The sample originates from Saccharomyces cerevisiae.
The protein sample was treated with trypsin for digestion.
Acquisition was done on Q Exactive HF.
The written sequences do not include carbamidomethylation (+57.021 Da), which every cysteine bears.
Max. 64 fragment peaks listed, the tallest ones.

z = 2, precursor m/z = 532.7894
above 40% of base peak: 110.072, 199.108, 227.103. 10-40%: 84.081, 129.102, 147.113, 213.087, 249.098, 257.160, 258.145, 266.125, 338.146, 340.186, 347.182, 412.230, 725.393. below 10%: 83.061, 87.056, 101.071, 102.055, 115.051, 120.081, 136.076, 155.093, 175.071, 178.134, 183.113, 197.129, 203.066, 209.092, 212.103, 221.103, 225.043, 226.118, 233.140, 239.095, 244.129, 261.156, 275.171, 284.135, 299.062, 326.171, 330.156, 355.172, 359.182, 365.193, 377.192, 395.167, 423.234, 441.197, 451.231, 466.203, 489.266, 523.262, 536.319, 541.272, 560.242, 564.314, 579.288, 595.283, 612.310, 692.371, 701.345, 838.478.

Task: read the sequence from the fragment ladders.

The precursor m/z of 532.7894 at charge 2+ translates to a neutral mass of 1063.564 Da.

The y ladder begins at 19.018 (water plus a proton) and is read from the C-terminus:
y1 147.113: +128.095 = K
y2 275.171: +128.058 = Q
y3 412.230: +137.059 = H
y4 541.272: +129.042 = E
y5 612.310: +71.038 = A
y6 725.393: +113.083 = L/I
y7 838.478: +113.085 = L/I
From: last y ion; to: whole peptide (MH+); difference: 226.09 = a gap, perhaps E + P

b series, read from the N-terminus, starting from a proton (1.007):
b2 227.103: +226.096 = a gap, perhaps E + P
b3 340.186: +113.083 = L/I

Partial sequence: [226.096 Da]LLAEHQK. Read L as L or I.

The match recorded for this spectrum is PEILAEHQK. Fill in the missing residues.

226.096 Da is PE, whose residues add up to 226.095.
Whole peptide: calculated 1063.566 Da, measured 1063.564.

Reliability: 99%
Peak annotations: 84.081 [Imm-K-NH3], 101.071 [Imm-Q], 102.055 [Imm-E], 110.072 [Imm-H], 129.102 [y1-H2O], 147.113 [y1], 199.108 [a2], 209.092 [b2-H2O], 227.103 [b2], 257.160 [y2-H2O], 258.145 [y2-NH3], 266.125 [HQ internal], 275.171 [y2], 338.146 [AEH internal], 340.186 [b3], 395.167 [EHQ internal], 412.230 [y3], 451.231 [LAEH internal], 466.203 [AEHQ internal], 523.262 [y4-H2O], 541.272 [y4], 595.283 [y5-NH3], 612.310 [y5], 725.393 [y6], 838.478 [y7]